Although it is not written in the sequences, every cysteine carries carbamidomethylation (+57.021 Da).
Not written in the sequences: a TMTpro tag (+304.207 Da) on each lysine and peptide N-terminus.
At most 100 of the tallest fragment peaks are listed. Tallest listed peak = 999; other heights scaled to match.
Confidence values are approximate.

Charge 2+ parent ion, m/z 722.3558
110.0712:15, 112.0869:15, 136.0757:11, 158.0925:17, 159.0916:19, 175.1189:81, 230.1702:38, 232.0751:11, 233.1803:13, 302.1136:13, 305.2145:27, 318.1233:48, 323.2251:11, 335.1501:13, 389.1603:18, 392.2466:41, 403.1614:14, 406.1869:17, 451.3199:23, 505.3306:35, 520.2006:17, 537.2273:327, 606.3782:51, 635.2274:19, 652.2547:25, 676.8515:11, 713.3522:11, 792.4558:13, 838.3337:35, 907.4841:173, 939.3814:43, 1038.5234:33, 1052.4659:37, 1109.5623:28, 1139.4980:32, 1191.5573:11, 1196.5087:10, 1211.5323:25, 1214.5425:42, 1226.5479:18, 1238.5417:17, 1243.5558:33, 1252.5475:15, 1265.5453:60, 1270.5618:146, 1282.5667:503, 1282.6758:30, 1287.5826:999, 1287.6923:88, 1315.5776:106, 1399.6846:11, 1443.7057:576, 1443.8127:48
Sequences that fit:
1. SLTWDMACR - 0.99
Mods: only the fixed ones
Observed mass: 1442.697 Da
Labelled peaks: 175.1189 is y1, 335.1501 is y2, 406.1869 is y3, 537.2273 is y4, 652.2547 is y5, 838.3337 is y6, 939.3814 is y7, 1052.4659 is y8, 392.2466 is b1, 505.3306 is b2, 606.3782 is b3, 792.4558 is b4, 907.4841 is b5, 1038.5234 is b6, 1109.5623 is b7, 158.0925 is y1-17, 318.1233 is y2-17, 389.1603 is y3-17, 520.2006 is y4-17, 635.2274 is y5-17, 713.3522 is precursor-18^2+, 1443.7057 is precursor, 403.1614 is int. TWD, 112.0869 is R-17 immonium, 159.0916 is W immonium, 305.2145 is tag ion

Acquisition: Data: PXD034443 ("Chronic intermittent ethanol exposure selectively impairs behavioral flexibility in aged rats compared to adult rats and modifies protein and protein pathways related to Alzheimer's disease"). Sampled organism(s): Rattus norvegicus. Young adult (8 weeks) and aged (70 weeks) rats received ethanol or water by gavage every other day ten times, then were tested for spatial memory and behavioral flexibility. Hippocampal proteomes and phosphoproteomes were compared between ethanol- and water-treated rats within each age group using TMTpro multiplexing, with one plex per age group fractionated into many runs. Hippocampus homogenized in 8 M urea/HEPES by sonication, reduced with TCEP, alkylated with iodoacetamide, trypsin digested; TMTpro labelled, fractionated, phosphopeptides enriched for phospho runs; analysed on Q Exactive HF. Proteins were proteolysed with trypsin. For these measurements the instrument was Q Exactive HF.